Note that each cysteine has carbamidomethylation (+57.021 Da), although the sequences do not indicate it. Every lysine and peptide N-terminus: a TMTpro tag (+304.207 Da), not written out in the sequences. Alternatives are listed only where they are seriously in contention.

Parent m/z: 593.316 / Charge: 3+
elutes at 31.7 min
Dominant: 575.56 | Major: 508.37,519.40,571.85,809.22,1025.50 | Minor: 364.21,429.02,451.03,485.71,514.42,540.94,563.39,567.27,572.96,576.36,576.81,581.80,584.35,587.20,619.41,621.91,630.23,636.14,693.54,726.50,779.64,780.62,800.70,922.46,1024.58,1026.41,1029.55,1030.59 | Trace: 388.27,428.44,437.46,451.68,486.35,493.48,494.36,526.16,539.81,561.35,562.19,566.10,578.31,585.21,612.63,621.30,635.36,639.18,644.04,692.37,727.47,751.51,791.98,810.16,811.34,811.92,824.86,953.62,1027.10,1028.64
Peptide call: VDAHENGDQGK
Confidence in the match: almost certain
Other candidates: nothing close
Theoretical neutral mass: 1776.9252 Da
Cleavages seen: 5 of 10
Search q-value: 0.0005
From protein: Chloride intracellular channel protein 6 (Clic6, Q8BHB9)
Stretches of unproven order: V1-D2, A3-E5, N6-G7, G10-K11
Matched peaks: b8++ (571.85), b2 (519.40), y2 (508.37), b9++ or y3 (636.14), y9++ (630.23), b5++ (429.02), b7++ (514.42), y6 (922.46), y4 (751.51)

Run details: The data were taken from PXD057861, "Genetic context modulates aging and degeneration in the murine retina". The material is from Mus musculus. The peptides result from digestion with trypsin. Setup: Orbitrap Eclipse, CID. Fragment masses are of low resolution, good to about 0.5 m/z.